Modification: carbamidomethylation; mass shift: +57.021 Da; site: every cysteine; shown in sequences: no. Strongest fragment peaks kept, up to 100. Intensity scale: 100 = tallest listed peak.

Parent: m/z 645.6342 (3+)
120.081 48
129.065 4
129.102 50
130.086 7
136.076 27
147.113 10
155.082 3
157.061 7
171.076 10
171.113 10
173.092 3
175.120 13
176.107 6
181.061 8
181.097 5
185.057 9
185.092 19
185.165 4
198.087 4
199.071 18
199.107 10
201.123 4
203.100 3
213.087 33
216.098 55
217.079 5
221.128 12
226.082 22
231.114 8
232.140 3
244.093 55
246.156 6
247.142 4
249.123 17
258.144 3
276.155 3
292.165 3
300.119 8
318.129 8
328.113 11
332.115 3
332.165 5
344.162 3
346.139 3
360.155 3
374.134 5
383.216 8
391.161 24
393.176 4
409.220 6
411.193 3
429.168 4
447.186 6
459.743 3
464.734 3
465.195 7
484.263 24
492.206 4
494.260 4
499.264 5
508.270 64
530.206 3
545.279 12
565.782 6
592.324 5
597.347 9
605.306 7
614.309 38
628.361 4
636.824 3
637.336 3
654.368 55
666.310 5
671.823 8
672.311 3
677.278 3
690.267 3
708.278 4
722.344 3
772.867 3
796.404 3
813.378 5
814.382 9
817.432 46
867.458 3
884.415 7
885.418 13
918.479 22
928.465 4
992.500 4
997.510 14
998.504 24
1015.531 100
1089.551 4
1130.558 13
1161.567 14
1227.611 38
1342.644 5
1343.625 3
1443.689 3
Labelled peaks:
- y1 +R, 175.120
- y2 +A, 246.156
- y3 +H, 383.216
- y4 +T, 484.263
- y5 +I, 597.347
- y6 +G, 654.368
- y7 +Y, 817.432
- y7 2+, 409.220
- y8 +T, 918.479
- y8 2+, 459.743
- y9 +P, 1015.531
- y9 2+, 508.270
- y10 +D, 1130.558
- y10 2+, 565.782
- y11 +P, 1227.611
- y11 2+, 614.309
- y12 +D, 1342.644
- y12 2+, 671.823
- y13 +T, 1443.689
- y13 2+, 722.344
- y14 2+ +T, 772.867
- b2 +NE, 244.093
- b3 +F, 391.161
- b4 +T, 492.206
- b6 +TD, 708.278
- y6-NH3, 637.336
- y9-NH3, 998.504
- y9-H2O 2+, 499.264
- y11-H2O 2+, 605.306
- b2-H2O, 226.082
- b3-NH3, 374.134
- b6-H2O, 690.267
- a2, 216.098
- int. GI, 171.113
- int. PT-H2O, 181.097
- int. DP-CO, 185.092
- int. PT, 199.107
- int. DP, 213.087
- int. FT-CO, 221.128
- int. FT-H2O, 231.114
- int. FT, 249.123
- int. TTD-H2O, 300.119
- int. TTD, 318.129
- int. DPD, 328.113
- int. FTTD, 465.195
- Imm-F, 120.081
- Imm-Y, 136.076
Match: NEFTTDPDPTYGITHAR - 99%
Modified residues: none
Chemical formula: C84H123N23O30
Bond coverage: 15 of 16
Measured neutral mass: 1933.881 Da
Order not shown by the fragments: N1-E2

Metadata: Proteolysis: trypsin. Instrument and fragmentation method: Orbitrap Exploris 480, HCD.